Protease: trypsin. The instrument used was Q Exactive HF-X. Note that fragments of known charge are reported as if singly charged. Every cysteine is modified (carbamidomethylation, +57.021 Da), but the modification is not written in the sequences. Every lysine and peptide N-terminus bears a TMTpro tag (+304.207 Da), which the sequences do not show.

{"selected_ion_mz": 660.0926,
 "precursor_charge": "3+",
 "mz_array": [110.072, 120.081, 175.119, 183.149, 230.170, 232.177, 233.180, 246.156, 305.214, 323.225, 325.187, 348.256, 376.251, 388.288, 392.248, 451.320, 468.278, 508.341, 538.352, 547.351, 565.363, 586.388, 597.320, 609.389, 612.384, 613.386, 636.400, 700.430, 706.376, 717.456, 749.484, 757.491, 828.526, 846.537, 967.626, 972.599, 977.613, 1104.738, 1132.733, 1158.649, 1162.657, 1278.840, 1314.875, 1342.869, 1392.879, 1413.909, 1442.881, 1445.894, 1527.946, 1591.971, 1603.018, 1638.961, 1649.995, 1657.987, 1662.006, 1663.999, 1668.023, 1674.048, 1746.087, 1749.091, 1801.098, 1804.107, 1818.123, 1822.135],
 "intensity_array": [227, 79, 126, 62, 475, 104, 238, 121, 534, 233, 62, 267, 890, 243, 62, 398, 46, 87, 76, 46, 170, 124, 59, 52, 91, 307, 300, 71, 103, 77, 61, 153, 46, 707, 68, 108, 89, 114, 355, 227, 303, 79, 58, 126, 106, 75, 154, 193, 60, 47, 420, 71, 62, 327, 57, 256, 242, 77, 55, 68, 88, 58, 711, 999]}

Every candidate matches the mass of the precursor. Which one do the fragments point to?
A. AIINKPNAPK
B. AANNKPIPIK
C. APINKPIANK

Answer: C
A count of matched b and y ions gives 4 for A, 4 for B and 15 for C.

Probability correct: 0.99
Peak assignments: 305.214 whole tag, 325.187 int. PIN, 348.256 a1, 376.251 b1, 451.320 y1, 547.351 y2-18, 565.363 y2, 586.388 b3, 636.400 y3, 700.430 b4, 749.484 y4, 757.491 int. PINK, 846.537 y5, 967.626 int. PINKPI, 1104.738 a5, 1132.733 b5, 1278.840 y6, 1314.875 a7, 1342.869 b7, 1392.879 y7, 1413.909 b8, 1527.946 b9, 1603.018 y9